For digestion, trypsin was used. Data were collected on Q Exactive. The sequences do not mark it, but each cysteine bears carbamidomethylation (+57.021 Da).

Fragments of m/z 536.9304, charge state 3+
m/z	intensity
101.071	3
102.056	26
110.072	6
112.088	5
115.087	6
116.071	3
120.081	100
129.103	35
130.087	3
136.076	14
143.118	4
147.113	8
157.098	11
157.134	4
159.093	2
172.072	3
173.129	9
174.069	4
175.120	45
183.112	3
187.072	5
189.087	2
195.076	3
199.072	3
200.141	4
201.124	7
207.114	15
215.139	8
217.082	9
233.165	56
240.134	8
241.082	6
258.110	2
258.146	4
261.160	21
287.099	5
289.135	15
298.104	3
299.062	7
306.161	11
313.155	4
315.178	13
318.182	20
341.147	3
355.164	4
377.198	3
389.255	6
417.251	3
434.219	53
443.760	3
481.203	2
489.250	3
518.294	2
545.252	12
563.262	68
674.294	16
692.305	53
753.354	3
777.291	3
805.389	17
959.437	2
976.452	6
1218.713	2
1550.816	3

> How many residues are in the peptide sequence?
15 amino acid residues.

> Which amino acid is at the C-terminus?
Arginine (R).

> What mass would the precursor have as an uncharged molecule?
That works out to 1607.769 Da: (m/z − 1.00728) × 3.

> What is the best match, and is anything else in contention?
#1 FIGVTDGNLEEGAMR: 0.99

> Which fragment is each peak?
175.120 is y1; 306.161 is y2; 377.198 is y3; 434.219 is y4; 563.262 is y5; 692.305 is y6; 805.389 is y7; 976.452 is y9; 261.160 is b2; 318.182 is b3; 417.251 is b4; 518.294 is b5; 289.135 is y2-NH3; 545.252 is y5-H2O; 674.294 is y6-H2O; 233.165 is a2; 389.255 is a4; 129.103 is internal GV-CO; 157.098 is internal GV; 172.072 is internal GN; 173.129 is internal VT-CO; 183.112 is internal VT-H2O; 187.072 is internal EG; 189.087 is internal TD-CO; 199.072 is internal TD-H2O; 201.124 is internal VT; 217.082 is internal TD; 240.134 is internal GVT-H2O; 258.110 is internal EGA; 258.146 is internal GVT; 287.099 is internal DGN; 102.056 is imm E; 112.088 is imm R-NH3; 120.081 is imm F

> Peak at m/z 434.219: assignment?
At m/z 434.219 the ion is y4, which denotes the last 4 residues (GAMR), charge 1+.

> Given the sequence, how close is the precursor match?
The theoretical m/z is 536.9277, which gives an error of +5.0 ppm.